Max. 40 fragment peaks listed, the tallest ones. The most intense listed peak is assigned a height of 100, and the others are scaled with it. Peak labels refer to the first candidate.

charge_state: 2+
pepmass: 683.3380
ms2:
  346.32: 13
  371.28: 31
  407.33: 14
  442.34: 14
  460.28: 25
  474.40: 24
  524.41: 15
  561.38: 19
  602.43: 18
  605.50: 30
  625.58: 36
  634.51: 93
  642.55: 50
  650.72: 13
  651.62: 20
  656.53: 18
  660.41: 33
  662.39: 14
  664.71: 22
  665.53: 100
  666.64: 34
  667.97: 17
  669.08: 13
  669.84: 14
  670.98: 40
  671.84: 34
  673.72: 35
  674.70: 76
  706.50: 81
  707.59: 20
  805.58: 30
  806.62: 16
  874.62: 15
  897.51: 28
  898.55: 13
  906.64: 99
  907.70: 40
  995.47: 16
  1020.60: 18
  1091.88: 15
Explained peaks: 346.32 = y3, 474.40 = y4, 605.50 = y5, 706.50 = y6, 805.58 = y7, 906.64 = y8, 460.28 = b5, 561.38 = b6, 660.41 = b7, 1020.60 = b10, 442.34 = b5-H2O, 874.62 = b9-H2O, 674.70 = prec-H2O 2+, 707.59 = y6 13C, 806.62 = y7 13C, 907.70 = y8 13C
Sequence: GSTDVTVTMQAQK
Confidence in the match: 99%
Modified residues: none
Formula: C55H96N16O22S
Theoretical neutral mass: 1364.6606 Da
Precursor mass error: +0.6 ppm
Intensity explained: 44%
Bond coverage: 6 of 12
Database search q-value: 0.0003
Observed mass: 1364.661 Da
Residues whose order the peaks leave open: G1-V5, A11-K13

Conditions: In terms of species, the sample is from Selaginella moellendorffii. Experimental condition: run type: fraction series; material: green tissue; extract: native protein extract, size exclusion chromatography; fraction: SEC fraction 06. For digestion, trypsin was used. What were the spectra measured on? Orbitrap Fusion Lumos. Fragment m/z values are accurate only to about 0.5.